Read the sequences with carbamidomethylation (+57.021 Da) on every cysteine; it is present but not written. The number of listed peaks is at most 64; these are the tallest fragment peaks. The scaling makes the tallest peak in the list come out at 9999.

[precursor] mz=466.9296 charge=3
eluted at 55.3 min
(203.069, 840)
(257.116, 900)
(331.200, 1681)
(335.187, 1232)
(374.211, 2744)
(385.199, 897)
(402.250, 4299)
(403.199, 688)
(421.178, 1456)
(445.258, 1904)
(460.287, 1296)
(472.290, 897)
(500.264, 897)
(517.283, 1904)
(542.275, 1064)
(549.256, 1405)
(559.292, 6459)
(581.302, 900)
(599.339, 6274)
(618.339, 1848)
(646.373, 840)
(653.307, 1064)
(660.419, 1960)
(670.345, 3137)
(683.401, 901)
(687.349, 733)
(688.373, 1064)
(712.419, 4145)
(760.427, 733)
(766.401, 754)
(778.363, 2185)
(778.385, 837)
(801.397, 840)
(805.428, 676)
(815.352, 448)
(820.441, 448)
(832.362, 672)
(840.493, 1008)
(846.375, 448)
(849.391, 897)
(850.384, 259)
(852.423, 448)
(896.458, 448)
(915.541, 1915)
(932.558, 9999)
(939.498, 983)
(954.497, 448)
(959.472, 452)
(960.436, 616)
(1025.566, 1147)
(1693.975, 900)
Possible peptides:
* KLEEVLQNAAQR: 99%
Error: +3.1 ppm
Share of listed intensity explained: 33%
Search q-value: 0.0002
Peak labels: 374.211 y3; 445.258 y4; 559.292 y5; 687.349 y6; 500.264 b4; 599.339 b5; 712.419 b6; 840.493 b7; 1025.566 b9; 542.275 y5-NH3

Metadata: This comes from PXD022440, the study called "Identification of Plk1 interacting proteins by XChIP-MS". This one is from Xenopus laevis. Experimental condition: material: chromatin immunoprecipitate from sperm nuclei replicated in egg extract; extract: formaldehyde cross-linked chromatin immunoprecipitation, in-gel tryptic digest. Enzyme: trypsin. MS used: TripleTOF 4600.